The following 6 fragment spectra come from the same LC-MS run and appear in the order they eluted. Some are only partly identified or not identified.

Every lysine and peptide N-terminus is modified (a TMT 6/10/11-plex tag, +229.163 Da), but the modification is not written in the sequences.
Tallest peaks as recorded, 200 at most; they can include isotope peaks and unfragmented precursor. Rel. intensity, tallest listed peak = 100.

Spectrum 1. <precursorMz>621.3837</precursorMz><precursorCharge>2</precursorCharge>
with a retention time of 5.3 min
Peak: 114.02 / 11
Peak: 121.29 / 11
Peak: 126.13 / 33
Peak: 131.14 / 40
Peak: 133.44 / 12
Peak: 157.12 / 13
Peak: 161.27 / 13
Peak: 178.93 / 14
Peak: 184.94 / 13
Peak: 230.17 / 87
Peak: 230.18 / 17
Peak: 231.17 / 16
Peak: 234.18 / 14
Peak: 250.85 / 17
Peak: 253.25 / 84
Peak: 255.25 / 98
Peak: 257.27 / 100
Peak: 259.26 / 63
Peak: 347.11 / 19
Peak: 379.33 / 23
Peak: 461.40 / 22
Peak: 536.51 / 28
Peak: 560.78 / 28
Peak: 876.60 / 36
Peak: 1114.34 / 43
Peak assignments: none
Plausible peptides: no peptide assigned

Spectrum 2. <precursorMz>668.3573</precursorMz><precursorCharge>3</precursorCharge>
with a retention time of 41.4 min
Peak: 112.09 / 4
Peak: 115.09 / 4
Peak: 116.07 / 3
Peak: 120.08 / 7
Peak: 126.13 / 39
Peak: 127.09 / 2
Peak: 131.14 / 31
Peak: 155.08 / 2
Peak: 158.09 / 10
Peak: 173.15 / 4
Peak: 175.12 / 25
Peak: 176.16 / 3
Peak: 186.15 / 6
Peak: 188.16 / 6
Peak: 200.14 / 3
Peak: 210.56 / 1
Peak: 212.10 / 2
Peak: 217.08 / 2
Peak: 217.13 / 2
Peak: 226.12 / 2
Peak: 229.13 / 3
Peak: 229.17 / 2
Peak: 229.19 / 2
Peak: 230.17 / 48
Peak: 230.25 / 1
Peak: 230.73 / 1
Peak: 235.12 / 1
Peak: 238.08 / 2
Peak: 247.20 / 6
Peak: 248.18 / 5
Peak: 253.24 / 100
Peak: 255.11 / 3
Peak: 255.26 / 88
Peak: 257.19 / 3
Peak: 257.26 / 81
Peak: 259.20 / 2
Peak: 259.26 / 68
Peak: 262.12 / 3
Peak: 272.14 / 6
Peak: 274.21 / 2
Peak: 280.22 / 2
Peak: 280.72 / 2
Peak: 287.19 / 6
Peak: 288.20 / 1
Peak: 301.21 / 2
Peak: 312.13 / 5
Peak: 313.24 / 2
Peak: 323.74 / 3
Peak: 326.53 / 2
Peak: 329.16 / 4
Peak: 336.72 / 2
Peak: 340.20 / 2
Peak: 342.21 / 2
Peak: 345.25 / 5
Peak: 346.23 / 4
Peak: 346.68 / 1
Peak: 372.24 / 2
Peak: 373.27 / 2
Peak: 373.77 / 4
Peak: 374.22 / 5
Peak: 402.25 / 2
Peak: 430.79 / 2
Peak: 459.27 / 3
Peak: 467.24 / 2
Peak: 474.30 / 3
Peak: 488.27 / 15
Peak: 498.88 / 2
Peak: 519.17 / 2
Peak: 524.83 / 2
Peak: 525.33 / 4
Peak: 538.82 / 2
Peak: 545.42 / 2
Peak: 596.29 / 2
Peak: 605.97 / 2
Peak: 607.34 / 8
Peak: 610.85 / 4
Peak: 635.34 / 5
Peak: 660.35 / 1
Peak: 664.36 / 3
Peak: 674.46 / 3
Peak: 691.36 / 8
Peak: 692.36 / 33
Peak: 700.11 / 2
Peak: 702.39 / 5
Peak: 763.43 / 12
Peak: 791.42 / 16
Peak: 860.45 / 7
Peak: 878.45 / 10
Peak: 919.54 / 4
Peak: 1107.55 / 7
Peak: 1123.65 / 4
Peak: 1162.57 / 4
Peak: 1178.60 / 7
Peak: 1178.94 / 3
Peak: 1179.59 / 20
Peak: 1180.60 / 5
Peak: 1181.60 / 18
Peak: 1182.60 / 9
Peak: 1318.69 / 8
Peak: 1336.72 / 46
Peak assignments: none
Plausible peptides: none found
Seems to contain ions of: GSNFGVSIGNR [z=2] - 175.12 [y1], 374.22 [b2], 459.27 [y4], 488.27 [b3], 635.34 [b4], 692.36 [b5], 702.39 [y7], 791.42 [b6], 878.45 [b7]

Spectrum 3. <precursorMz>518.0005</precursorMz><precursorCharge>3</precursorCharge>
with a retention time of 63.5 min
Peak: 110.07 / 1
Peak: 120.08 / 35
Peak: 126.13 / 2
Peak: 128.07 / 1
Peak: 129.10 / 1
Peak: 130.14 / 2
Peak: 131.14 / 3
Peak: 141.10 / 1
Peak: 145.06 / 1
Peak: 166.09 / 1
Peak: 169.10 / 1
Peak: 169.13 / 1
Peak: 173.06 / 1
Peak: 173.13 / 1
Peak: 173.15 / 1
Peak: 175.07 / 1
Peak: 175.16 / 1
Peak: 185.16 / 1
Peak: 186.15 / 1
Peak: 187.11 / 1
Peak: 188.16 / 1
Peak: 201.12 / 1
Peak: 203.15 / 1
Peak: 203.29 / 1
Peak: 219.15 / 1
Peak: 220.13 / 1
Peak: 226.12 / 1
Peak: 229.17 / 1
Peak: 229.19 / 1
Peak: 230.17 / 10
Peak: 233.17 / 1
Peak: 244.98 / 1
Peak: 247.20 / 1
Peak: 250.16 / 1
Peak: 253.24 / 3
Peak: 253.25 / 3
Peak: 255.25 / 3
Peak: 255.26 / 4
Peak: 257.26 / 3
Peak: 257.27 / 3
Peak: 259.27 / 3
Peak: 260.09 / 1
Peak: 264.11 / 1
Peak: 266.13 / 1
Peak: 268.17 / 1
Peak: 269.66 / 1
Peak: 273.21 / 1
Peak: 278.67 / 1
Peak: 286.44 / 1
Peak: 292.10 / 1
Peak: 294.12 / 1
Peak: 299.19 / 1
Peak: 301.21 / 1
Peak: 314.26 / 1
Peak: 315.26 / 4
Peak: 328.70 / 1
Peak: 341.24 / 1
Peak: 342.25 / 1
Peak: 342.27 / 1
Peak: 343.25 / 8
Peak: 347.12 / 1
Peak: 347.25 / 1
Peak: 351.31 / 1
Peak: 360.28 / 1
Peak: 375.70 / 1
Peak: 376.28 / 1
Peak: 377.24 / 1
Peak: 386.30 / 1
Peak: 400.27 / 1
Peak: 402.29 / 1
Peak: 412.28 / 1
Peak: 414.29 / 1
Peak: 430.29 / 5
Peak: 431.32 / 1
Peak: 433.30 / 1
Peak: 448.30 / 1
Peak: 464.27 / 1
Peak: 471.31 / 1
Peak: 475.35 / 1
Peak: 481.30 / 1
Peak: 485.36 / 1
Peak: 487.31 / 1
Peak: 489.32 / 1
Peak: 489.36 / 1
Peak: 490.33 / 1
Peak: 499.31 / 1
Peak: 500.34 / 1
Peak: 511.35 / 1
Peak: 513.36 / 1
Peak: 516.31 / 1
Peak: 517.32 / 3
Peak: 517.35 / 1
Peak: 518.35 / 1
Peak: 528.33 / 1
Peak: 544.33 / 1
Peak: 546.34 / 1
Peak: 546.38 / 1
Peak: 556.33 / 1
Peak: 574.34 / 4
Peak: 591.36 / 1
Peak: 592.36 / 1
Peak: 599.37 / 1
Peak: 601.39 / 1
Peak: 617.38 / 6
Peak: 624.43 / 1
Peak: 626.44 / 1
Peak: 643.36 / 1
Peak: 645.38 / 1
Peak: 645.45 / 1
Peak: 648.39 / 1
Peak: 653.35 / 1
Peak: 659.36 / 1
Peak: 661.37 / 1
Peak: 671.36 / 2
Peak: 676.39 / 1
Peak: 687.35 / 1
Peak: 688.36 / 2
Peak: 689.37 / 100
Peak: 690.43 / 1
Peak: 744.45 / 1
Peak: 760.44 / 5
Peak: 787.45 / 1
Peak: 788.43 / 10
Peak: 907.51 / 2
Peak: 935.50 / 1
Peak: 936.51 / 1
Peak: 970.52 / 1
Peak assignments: none
Plausible peptides: no peptide assigned

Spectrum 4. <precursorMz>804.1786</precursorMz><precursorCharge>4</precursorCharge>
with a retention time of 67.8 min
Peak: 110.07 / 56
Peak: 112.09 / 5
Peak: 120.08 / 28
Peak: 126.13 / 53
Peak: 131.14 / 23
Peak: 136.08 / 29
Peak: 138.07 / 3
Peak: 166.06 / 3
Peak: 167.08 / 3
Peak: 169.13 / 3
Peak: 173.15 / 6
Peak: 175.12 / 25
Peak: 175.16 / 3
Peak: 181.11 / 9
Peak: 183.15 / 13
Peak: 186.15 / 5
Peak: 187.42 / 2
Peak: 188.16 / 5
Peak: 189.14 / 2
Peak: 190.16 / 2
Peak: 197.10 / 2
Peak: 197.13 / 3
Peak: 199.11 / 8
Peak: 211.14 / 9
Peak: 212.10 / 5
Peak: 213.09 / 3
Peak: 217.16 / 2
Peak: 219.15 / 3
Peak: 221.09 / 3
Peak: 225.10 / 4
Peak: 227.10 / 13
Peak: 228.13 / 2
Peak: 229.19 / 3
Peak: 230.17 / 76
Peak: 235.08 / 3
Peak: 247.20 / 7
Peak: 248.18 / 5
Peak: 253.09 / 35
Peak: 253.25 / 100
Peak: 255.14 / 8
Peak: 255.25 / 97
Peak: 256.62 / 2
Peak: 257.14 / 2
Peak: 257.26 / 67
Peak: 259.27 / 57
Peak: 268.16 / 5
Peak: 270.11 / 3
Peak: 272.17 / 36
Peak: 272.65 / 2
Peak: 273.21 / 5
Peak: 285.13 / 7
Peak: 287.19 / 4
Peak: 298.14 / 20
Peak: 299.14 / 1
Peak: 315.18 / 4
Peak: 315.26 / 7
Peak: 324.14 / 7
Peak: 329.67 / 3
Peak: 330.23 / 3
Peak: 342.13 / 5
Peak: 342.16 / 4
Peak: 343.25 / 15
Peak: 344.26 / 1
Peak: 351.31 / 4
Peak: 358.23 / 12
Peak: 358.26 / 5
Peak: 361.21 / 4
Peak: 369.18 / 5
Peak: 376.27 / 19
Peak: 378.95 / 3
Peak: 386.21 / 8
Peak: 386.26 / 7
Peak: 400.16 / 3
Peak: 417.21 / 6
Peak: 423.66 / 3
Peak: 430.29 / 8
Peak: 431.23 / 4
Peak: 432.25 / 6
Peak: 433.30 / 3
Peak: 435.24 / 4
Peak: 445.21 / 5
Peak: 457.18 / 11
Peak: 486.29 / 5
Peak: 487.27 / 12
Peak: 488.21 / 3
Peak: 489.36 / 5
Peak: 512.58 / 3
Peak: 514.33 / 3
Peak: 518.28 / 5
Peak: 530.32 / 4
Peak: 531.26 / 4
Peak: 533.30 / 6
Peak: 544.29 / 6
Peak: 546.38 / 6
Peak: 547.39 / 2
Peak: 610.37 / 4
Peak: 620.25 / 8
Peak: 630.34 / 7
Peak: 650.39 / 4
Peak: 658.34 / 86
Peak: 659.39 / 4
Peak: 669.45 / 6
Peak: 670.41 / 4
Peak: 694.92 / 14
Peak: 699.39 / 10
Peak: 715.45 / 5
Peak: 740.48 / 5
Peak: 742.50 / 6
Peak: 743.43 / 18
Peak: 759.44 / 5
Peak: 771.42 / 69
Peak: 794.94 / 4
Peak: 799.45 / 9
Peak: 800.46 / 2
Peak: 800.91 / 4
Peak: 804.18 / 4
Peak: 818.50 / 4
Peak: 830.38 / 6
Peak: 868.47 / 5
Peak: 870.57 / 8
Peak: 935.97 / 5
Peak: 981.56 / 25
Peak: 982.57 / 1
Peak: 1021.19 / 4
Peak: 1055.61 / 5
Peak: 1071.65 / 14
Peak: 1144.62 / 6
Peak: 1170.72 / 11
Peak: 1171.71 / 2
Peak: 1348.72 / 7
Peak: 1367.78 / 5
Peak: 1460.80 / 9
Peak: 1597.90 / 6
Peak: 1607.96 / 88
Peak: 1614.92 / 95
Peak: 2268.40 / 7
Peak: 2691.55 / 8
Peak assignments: none
Plausible peptides: no confident match
Seems to contain ions of: QEGNLPLYGFHDPEAFVNSIQKPR [z=4] - 175.12 [y1], 272.17 [y2], 487.27 [b2], 544.29 [b3], 658.34 [b4], 771.42 [b5], 868.47 [b6], 870.57 [y5], 981.56 [b7], 1071.65 [y7], 1144.62 [b8], 1170.72 [y8], 1614.92 [y12]

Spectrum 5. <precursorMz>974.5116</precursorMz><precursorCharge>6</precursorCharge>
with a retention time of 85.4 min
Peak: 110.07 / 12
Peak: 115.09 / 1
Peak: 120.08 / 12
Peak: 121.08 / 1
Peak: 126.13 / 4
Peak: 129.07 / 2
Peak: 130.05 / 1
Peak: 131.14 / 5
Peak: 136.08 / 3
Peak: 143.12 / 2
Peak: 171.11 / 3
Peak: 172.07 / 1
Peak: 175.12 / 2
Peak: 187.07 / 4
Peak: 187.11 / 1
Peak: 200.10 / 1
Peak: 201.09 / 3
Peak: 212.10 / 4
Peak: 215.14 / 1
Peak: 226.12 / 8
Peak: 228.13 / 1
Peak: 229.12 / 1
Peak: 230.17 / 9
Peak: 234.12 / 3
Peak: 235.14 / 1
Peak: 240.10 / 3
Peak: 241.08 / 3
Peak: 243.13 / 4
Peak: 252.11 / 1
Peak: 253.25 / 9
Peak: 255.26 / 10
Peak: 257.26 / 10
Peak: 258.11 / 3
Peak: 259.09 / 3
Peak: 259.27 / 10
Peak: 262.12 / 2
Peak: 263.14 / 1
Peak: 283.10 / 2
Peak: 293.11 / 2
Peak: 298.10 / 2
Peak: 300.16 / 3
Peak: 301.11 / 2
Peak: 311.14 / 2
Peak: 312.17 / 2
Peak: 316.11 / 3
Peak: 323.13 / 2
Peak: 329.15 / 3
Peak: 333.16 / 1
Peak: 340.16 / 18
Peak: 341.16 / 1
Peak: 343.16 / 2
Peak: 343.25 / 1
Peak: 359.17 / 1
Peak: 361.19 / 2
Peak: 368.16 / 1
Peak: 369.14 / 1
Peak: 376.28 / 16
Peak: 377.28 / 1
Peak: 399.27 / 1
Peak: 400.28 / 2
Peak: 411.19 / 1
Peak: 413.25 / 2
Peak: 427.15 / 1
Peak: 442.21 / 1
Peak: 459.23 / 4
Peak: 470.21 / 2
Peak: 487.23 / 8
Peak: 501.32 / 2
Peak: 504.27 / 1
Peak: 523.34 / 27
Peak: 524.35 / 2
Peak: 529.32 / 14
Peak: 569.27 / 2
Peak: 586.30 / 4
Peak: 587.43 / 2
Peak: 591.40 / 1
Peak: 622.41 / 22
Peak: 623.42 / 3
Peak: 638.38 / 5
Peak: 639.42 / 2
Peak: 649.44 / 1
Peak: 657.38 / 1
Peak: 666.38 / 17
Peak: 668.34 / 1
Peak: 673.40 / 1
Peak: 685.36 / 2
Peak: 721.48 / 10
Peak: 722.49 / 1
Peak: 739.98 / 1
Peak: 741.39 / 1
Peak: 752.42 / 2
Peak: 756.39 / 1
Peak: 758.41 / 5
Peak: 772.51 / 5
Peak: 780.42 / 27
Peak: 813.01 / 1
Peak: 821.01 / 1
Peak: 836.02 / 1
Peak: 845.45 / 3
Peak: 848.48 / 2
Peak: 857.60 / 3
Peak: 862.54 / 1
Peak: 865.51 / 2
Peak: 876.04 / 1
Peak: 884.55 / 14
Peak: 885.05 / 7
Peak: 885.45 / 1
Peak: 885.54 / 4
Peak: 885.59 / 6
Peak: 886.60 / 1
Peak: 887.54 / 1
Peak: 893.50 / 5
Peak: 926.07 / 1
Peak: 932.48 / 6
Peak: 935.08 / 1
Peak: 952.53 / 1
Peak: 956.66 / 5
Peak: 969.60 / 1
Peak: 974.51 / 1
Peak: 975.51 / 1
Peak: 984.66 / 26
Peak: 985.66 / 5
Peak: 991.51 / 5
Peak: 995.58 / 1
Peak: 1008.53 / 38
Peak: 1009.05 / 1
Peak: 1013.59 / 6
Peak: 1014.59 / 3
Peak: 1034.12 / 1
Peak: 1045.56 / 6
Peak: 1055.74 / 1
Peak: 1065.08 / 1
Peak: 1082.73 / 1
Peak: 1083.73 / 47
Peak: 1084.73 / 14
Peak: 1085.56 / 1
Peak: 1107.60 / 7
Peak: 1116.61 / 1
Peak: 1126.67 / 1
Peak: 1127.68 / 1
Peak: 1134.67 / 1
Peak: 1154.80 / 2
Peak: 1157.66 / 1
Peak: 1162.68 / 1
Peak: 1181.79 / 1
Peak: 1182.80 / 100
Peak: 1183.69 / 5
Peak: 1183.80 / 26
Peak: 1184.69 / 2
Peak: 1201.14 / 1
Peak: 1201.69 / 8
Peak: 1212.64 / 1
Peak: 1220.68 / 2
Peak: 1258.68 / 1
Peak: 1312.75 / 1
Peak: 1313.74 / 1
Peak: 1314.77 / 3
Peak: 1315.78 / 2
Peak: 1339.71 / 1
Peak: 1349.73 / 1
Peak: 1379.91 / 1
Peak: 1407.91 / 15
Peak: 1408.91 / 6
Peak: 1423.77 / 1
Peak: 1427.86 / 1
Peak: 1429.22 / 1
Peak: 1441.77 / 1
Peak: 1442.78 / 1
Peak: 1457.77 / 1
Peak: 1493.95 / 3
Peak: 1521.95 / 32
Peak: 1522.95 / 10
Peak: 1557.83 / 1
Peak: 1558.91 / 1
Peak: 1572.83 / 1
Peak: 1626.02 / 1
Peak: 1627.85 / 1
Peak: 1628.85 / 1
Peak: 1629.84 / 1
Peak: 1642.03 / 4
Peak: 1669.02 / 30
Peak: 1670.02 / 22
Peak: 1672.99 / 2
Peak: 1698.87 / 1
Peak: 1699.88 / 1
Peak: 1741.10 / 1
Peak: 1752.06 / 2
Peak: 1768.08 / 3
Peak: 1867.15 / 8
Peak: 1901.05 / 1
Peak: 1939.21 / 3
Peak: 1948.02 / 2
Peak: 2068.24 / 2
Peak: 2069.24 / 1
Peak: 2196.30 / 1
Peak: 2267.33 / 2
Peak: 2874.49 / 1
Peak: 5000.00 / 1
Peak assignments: none
Plausible peptides: none found
Seems to contain ions of: KGQLVVVPQNFVVAEQAGEEEGLEYVVFK [z=4] - 376.28 [y1], 523.34 [y2], 622.41 [y3], 721.48 [y4], 772.51 [b3], 884.55 [y5], 885.59 [b4], 984.66 [b5], 1013.59 [y6], 1083.73 [b6], 1126.67 [y7], 1182.80 [b7], 1183.69 [y8], 1407.91 [b9], 1441.77 [y10], 1521.95 [b10], 1627.85 [y12], 1669.02 [b11], 1698.87 [y13], 1768.08 [b12], 1867.15 [b13]

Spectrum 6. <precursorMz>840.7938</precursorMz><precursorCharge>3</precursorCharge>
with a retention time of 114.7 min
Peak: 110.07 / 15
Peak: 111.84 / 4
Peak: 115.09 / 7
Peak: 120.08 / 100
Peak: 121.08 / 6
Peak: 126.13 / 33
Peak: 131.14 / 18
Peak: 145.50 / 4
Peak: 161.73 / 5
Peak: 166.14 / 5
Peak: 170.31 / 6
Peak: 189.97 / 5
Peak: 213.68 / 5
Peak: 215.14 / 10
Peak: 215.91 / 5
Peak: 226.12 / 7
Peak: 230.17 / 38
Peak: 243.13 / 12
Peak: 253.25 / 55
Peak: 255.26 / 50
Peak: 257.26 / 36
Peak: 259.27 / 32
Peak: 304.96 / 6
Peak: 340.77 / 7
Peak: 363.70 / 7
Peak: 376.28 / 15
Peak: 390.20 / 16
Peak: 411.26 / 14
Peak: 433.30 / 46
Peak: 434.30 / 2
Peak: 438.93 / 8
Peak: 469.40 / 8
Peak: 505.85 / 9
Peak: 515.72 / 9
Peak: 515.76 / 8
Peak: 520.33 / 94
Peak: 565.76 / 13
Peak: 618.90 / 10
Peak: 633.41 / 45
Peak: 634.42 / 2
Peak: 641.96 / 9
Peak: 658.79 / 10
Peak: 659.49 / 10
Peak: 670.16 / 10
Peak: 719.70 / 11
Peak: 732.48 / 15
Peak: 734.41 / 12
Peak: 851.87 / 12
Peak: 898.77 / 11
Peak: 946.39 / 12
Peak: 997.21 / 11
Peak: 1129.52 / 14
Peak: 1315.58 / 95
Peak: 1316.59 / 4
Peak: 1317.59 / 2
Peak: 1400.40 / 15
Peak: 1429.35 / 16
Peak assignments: none
Plausible peptides: no reliable match

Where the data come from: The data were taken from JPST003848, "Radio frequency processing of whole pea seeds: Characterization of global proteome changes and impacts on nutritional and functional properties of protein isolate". Organism(s): Lathyrus oleraceus subsp. oleraceus. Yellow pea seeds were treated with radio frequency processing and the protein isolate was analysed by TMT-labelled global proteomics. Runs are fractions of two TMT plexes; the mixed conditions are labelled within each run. Sample conditions: material: seed protein isolate. Proteolytic enzyme: trypsin. What were the spectra measured on? Q Exactive.